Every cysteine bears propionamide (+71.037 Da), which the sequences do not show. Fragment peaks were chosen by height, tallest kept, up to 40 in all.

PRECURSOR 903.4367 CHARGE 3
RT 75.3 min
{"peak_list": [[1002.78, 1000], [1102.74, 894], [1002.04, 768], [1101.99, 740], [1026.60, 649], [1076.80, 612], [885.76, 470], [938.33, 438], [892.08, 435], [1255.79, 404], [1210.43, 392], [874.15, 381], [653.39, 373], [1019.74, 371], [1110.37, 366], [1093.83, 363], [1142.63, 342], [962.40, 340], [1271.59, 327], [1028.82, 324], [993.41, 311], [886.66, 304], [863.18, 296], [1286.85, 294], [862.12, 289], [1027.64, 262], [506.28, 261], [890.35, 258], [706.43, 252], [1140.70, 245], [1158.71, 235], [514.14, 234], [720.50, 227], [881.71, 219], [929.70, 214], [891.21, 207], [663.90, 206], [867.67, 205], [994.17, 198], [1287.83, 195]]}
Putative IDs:
#1 GYDGISIQQTNYIDNPYIYETLK (confidence 90%)
Elemental formula: C123H182N28O41 | Precursor mass error: -5.0 ppm | Bond coverage: 11 of 22 | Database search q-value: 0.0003 | Observed mass: 2707.288 Da | Order not fixed by the main ion series: G1-G4, S6-I7, T10-I13, Y17-I18, E20-K23
Fragment annotation: 506.28 (b5) | 514.14 (y8++) | 653.39 (y5) | 706.43 (b7) | 874.15 (y14++) | 881.71 (b16-H2O++) | 890.35 (b16++) | 929.70 (y7 or y15-NH3++) | 938.33 (y15++) | 962.40 (b9) | 1002.04 (y16++) | 1019.74 (b18-H2O++) | 1026.60 (y8) | 1027.64 (y8 13C) | 1028.82 (b18++) | 1101.99 (y18++) | 1110.37 (b19++) | 1140.70 (y9) | 1158.71 (y19++) | 1255.79 (y10)

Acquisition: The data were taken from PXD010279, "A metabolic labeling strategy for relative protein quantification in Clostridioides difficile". This sample is of Clostridioides difficile 630 origin. Sample details: strain: 630Δerm; material: cells; extract: cytosolic protein fraction; medium: brain heart infusion (BHI) complex medium; time: late exponential phase; internal standard: 15N-labelled cells grown on 15N-CDCM. The proteins underwent trypsin digestion. Mass spectrometer: LTQ Orbitrap Velos. Fragmentation method: CID. Expect fragment mass errors of up to 0.5 m/z.